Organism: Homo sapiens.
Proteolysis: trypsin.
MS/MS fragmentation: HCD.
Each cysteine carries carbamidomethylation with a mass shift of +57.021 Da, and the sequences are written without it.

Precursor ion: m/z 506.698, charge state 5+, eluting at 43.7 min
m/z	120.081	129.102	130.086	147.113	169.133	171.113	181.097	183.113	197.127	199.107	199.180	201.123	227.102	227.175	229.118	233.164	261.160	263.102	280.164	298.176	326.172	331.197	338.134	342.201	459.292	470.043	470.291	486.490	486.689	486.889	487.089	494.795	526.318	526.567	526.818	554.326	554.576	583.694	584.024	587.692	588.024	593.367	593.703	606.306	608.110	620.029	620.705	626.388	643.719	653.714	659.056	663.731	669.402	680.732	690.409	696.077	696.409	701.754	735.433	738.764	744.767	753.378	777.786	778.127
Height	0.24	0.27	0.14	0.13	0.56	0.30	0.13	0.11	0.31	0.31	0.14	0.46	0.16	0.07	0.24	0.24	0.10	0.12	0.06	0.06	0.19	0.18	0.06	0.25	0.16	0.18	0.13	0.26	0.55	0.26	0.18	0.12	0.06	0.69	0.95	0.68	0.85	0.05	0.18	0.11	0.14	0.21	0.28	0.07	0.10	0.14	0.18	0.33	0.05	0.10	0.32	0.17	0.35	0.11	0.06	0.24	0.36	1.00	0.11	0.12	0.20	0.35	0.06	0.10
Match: TPVEPEVAIHRIRITLTSRNVK
Est. probability: 90%
Organism: Homo sapiens
Observed mass: 2528.454 Da
Peak identities: 129.102 [y1-H2O] | 130.086 [y1-NH3] | 147.113 [y1] | 171.113 [a2] | 181.097 [b2-H2O] | 199.107 [b2] | 280.164 [b3-H2O] | 298.176 [b3] | 326.172 [int. PVE] | 486.490 [y21^5] | 486.689 [y21^5 isotope] | 486.889 [y21^5 2nd isotope] | 487.089 [y21^5 3rd isotope] | 593.367 [y15+++] | 593.703 [y15+++ isotope] | 626.388 [y16+++] | 669.402 [y17+++] | 701.754 [y18+++] | 744.767 [y19+++] | 777.786 [y20+++] | 778.127 [y20+++ isotope]